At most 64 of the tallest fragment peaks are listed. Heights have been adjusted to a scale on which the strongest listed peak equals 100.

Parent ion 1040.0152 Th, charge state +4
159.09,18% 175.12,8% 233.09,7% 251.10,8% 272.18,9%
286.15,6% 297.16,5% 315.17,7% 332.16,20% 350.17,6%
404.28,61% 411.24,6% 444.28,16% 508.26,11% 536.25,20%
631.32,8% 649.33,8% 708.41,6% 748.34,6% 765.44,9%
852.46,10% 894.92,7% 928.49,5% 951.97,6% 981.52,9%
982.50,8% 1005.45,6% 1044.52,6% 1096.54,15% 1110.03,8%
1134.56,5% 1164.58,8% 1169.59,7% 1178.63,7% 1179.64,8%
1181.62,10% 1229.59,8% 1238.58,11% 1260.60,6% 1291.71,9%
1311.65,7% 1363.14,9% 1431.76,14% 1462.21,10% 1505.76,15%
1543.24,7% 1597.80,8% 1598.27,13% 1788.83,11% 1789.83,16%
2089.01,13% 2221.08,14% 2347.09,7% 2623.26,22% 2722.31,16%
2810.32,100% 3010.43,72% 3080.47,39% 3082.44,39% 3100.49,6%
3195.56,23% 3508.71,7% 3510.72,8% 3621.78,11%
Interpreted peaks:
2810.32 → y23
3010.43 → y25
332.16 → b3-H2O
536.25 → b4
159.09 → immonium W
1789.83 → y15 isotope
1096.54 → y10
3621.78 → y32
508.26 → a4
1788.83 → y15
852.46 → y8
1462.21 → y24++
765.44 → y7
981.52 → y9
649.33 → b5
1110.03 → y18++
251.10 → b2
631.32 → b5-H2O
175.12 → y1
1597.80 → y27++
1229.59 → y20-NH3++
894.92 → y15++
3508.71 → y31
2347.09 → y19
315.17 → internal-IGGS
1311.65 → y21++
233.09 → b2-H2O
350.17 → b3
708.41 → y6
286.15 → internal-VW
1044.52 → y17++
411.24 → y3
Assignment: YSVWIGGSILASLSTFQQMWISK[+57.0215]QEYDESGPSIVHR, probability 60%; or YSVWIGGSILASLSTFQQMWISKQE[+57.0215]YDESGPSIVHR, probability 10%; or something unlisted, probability 30%
The peaks do not settle the modification site.
Observed mass: 4156.032 Da

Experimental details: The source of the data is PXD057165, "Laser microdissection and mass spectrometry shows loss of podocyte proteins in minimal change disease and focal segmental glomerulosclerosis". Taxonomy: Homo sapiens. Proteolytic enzyme: trypsin. The peptides were measured on Q Exactive.